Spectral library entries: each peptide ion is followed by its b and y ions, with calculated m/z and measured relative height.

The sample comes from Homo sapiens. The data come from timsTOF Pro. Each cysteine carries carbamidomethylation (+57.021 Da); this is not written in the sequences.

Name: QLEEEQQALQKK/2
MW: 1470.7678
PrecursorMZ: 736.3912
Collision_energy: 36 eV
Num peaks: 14
275.2078 854 y2
371.1925 472 b3
403.2664 872 y3
500.2351 999 b4
516.3504 563 y4
587.3875 690 y5
715.4461 781 y6
843.5047 726 y7
885.3948 763 b7
956.4319 599 b8
972.5473 999 y8
1101.5898 381 y9
1197.5746 872 b10
1230.6324 182 y10

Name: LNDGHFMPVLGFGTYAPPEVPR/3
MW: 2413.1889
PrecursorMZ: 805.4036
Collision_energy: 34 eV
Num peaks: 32
272.1717 186 y2
347.6978 230 y6++
371.2401 151 y3
383.2163 290 y7++
456.7053 143 b8++
500.2827 186 y4
537.2416 166 b5
591.2922 87 b11++
597.3355 285 y5
617.3168 135 y11++
664.8264 266 b12++
684.3100 40 b6
693.3372 309 b13++
694.3882 999 y6
743.8610 222 b14++
765.4254 389 y7
815.3505 337 b7
825.3927 214 b15++
860.9113 285 b16++
928.4887 218 y8
1011.4717 36 b9
1029.5364 91 y9
1086.5579 111 y10
1094.0382 99 y20++
1124.5558 115 b10
1181.5771 151 b11
1233.6262 75 y11
1290.6477 166 y12
1328.6456 182 b12
1385.6671 115 b13
1486.7147 36 b14
1649.7781 36 b15

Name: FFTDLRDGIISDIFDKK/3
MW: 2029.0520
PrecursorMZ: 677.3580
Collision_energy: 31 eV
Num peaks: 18
275.2078 908 y2
295.1441 420 b2
483.2687 999 y8++
511.2187 114 b4
537.3031 647 y4
650.3872 624 y5
690.8433 272 b12++
760.4276 999 y13++
765.4141 227 y6
780.4039 284 b6
817.9410 851 y14++
852.4462 511 y7
868.4649 772 y15++
941.9991 522 y16++
952.4523 431 b8
965.5302 272 y8
1065.5364 363 b9
1178.6205 431 b10

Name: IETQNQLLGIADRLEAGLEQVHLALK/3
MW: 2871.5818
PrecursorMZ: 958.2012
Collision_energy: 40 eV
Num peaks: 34
243.1339 402 b2
331.2340 545 y3
344.1816 649 b3
444.3181 428 y4
469.2769 143 y8++
525.8190 584 y9++
581.3770 700 y5
586.2831 558 b5
589.8482 779 y11++
680.4454 454 y6
714.3417 441 b6
788.9621 597 y14++
808.5040 558 y7
846.4756 843 y15++
847.9572 960 b15++
881.9941 700 y16++
937.5466 272 y8
940.5098 143 b8
967.0469 337 y18++
1023.5889 376 y19++
1033.0498 804 b19++
1050.6306 441 y9
1080.1310 272 y20++
1107.6521 117 y10
1110.6154 117 b10
1144.1603 623 y21++
1146.6133 947 b21++
1178.6892 246 y11
1201.1818 311 y22++
1265.2111 454 y23++
1307.2034 765 b24++
1315.7349 999 y24++
1380.2561 597 y25++
1420.8158 156 y13

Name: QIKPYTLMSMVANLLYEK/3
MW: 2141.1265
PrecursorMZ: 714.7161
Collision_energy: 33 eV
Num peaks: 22
422.7500 377 b7++
425.7371 369 y7++
439.2187 384 y3
467.2976 630 b4
531.7863 615 b9++
552.3028 638 y4
597.3065 553 b10++
630.3610 85 b5
646.8407 353 b11++
665.3868 361 y5
731.4086 207 b6
779.4298 999 y6
844.4927 223 b7
850.4669 753 y7
949.5353 630 y8
975.5332 307 b8
1062.5652 161 b9
1080.5758 392 y9
1167.6078 154 y10
1193.6057 377 b10
1298.6483 192 y11
1363.7113 69 b12